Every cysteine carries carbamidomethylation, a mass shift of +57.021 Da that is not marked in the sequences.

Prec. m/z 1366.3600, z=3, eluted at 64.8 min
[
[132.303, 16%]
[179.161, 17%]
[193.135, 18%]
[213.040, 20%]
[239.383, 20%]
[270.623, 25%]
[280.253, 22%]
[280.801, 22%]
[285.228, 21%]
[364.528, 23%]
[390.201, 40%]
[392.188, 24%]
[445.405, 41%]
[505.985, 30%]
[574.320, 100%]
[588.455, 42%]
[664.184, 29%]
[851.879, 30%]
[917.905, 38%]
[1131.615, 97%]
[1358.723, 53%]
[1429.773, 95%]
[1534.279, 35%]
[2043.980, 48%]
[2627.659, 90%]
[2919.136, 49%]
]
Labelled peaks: 390.201 (y3), 574.320 (y5), 1131.615 (y10), 1358.723 (y12), 1429.773 (y13), 2043.980 (b18-NH3)
Candidates, best first:
1) IVPDDFETM(+15.99)LNSNINDLLMVTYLANLTQSQIALNEK - 45%
2) IVPDDFETMLNSNINDLLM(+15.99)VTYLANLTQSQIALNEK - 15%
3) none of these - 40%
The site of the modification is ambiguous.
Observed mass: 4096.058 Da

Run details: The material is from Homo sapiens. Enzyme used for proteolysis: trypsin. Precursors were fragmented using HCD.